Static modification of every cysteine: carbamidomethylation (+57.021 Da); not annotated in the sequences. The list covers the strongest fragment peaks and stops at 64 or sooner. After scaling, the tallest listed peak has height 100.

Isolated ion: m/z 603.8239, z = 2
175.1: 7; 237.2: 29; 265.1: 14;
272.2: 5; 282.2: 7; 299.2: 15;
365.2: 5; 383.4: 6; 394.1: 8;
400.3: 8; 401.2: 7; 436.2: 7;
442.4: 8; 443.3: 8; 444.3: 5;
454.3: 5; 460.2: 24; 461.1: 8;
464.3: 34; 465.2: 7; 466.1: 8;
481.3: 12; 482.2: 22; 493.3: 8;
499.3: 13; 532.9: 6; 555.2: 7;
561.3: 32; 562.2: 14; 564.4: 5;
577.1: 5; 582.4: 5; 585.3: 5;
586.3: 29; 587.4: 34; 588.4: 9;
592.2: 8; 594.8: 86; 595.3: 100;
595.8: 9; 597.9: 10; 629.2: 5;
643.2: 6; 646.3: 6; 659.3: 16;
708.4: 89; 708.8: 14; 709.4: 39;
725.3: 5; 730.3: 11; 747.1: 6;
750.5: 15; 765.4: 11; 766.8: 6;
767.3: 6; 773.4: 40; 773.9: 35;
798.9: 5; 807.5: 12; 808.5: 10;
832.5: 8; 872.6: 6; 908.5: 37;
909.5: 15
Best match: QGITVFTPSTR 99%
Chemical formula: C53H87N15O17; Error: -6.0 ppm; Backbone bonds with an ion: 6 of 10; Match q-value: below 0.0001; Protein match: V-SNARE coiled-coil homology domain-containing protein (AB1Y20_004952, A0AB34J2Q8); Residues: 136-146; Precursor neutral mass: 1205.633 Da; Residues whose order the peaks leave open: Q1-I3, P8-T10
Matched peaks: 175.1 [y1], 282.2 [b3-NH3], 299.2 [b3], 383.4 [b4-NH3], 400.3 [b4], 460.2 [y4], 461.1 [y4 M+1], 481.3 [b5-H2O], 499.3 [b5], 561.3 [y5], 562.2 [y5 M+1], 595.3 [p-H2O^2], 646.3 [b6], 708.4 [y6], 807.5 [y7], 908.5 [y8], 909.5 [y8 M+1]

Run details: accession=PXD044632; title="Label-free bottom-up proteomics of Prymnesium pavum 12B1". The sample comes from Prymnesium parvum. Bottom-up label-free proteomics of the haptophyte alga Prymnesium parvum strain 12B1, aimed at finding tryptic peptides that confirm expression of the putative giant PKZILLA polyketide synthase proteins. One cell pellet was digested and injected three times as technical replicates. The sample: strain: 12B1; material: lyophilized cell pellet; extract: tryptic peptides (urea/SDS lysate). Enzyme used for proteolysis: trypsin. Instrument used: Orbitrap Fusion. Fragmentation used: CID. Fragments were measured at unit resolution, so match them within 0.5 m/z.